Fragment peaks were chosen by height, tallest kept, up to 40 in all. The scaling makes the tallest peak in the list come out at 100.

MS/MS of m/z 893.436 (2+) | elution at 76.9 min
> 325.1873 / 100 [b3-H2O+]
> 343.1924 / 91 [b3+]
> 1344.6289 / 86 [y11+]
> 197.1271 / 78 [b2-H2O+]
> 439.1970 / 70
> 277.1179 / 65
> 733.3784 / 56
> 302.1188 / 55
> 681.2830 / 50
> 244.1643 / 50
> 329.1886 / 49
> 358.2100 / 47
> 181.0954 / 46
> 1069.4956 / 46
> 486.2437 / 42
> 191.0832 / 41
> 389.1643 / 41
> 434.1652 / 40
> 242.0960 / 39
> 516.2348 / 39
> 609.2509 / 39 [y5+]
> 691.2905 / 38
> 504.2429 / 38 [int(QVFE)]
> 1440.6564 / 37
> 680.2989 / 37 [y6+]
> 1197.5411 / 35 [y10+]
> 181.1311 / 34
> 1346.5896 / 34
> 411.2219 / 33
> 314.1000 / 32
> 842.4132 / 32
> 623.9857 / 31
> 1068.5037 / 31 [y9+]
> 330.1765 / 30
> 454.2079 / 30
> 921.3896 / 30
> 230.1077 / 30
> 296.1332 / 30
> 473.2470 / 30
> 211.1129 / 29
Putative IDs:
#1 LTQVFEFQLASEDMK 0.90
Modifications: none
Calculated monoisotopic mass: 1784.8655 Da
Intensity explained: 30%
Cleavages seen: 6 of 14
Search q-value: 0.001
Species: Rattus norvegicus
Measured neutral mass: 1784.857 Da

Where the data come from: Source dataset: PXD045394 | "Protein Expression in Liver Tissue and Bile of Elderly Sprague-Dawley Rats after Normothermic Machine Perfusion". The sample was prepared from Rattus norvegicus. Protein digestion was performed with trypsin. Data acquired on impact II.